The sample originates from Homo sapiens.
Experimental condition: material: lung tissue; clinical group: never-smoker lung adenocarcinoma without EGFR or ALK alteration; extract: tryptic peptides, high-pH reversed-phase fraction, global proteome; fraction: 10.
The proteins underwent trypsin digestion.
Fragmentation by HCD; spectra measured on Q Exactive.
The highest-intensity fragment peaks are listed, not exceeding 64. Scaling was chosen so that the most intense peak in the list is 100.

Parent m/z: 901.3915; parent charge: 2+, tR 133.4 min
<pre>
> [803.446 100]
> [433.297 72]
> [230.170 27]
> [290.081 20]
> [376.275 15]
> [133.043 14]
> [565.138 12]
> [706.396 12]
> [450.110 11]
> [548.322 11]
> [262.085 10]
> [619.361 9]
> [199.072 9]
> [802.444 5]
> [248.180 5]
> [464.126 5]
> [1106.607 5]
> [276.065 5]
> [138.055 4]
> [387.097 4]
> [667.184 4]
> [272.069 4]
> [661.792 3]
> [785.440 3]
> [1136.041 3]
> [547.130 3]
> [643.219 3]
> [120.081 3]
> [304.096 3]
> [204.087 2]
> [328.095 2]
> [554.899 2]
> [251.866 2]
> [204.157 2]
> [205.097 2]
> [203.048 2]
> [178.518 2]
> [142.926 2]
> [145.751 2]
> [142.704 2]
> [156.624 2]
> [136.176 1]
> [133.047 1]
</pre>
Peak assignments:
* 120.08 = imm. F
* 133.04 = a1+
* 205.10 = internal GF
* 230.17 = intact tag
* 262.09 = a2+
* 272.07 = b2-H2O+
* 276.07 = internal C[Carbamidomethyl]D
* 290.08 = b2+
* 304.10 = internal DMG
* 376.28 = y1+
* 433.30 = y2+
* 450.11 = b3+
* 464.13 = internal C[Carbamidomethyl]DMG
* 547.13 = b4-H2O+
* 548.32 = y3+
* 565.14 = b4+
* 619.36 = y4+
* 706.40 = y5+
* 785.44 = y6-H2O+
* 803.45 = y6+
* 1106.61 = y9+
Suggested sequence: C[Carbamidomethyl]EC[Carbamidomethyl]DMGFVPSADGK[TMT6plex]
P(correct): 0.99
Formula: C71[13C]4H117N18[15N]O26S3
Mass error: +0.0 ppm
Share of listed intensity explained: 84%
Bond coverage: 10 of 13
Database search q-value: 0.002
From protein: Fibrillin-1 (FBN1, P35555)
Location: 1429-1442
Species: Homo sapiens
Observed mass: 1800.768 Da
Order not fixed by the main ion series: C1-E2, G6-V8